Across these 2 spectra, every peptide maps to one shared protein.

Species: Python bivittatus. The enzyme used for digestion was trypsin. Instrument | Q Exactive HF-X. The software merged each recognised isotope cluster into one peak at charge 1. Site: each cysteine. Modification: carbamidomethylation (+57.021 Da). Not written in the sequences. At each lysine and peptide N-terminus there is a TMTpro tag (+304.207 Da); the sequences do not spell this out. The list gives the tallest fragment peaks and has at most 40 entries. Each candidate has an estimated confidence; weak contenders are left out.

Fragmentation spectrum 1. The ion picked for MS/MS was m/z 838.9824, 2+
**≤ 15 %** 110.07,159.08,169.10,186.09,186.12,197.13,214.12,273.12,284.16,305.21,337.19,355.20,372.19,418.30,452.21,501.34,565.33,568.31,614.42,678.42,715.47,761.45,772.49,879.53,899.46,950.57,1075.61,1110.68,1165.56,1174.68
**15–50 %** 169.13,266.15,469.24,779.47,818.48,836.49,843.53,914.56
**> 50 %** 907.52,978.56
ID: LM(+15.99)ITGAAPVSANVL [99%]
Interpreted peaks: int(TG) = 159.08; int(AP) = 169.10; int(PV-CO) = 169.13; int(AN) = 186.09; int(NV-CO) = 186.12; int(PV) = 197.13; int(NV) = 214.12; int(PVS-H2O) = 266.15; int(SAN) = 273.12; int(PVS) = 284.16; whole tag = 305.21; int(APVS) = 355.20; int(VSAN) = 372.19; b1 = 418.30; int(PVSAN) = 469.24; b2-CH4SO = 501.34; b2 = 565.33; int(PVSANV) = 568.31; b3-CH4SO = 614.42; b3 = 678.42; b4-CH4SO = 715.47; b4-H2O = 761.45; b5-CH4SO = 772.49; b4 = 779.47; b5-H2O = 818.48; b5 = 836.49; b6-CH4SO = 843.53; a6 = 879.53; b6 = 907.52; b7-CH4SO = 914.56; a7 = 950.57; b7 = 978.56; b8 = 1075.61; b9-CH4SO = 1110.68; b9 = 1174.68

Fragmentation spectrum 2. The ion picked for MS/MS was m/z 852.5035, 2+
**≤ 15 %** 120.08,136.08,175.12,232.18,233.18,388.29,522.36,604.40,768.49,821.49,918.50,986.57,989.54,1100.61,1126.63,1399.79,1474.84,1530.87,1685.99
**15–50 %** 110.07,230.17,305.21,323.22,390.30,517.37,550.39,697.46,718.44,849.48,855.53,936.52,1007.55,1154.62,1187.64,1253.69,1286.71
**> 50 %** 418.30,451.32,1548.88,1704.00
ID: IVSNMSAFVK [99%]
Interpreted peaks: immonium F = 120.08; whole tag = 305.21; a1 = 390.30; b1 = 418.30; y1 = 451.32; b2 = 517.37; y2 = 550.39; b3 = 604.40; y3 = 697.46; b4 = 718.44; y4 = 768.49; a5 = 821.49; b5 = 849.48; y5 = 855.53; b6-H2O = 918.50; b6 = 936.52; y6 = 986.57; b7-H2O = 989.54; b7 = 1007.55; y7 = 1100.61; a8 = 1126.63; b8 = 1154.62; y8 = 1187.64; b9 = 1253.69; y9 = 1286.71; p = 1704.00

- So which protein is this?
  Long-chain-fatty-acid--CoA ligase (ACSL1, A0A9F2QTX3).

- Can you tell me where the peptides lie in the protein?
  IVSNMSAFVK (293-302), LMITGAAPVSANVL (430-443).

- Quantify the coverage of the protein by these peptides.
  They cover 24 of 698 residues (3%).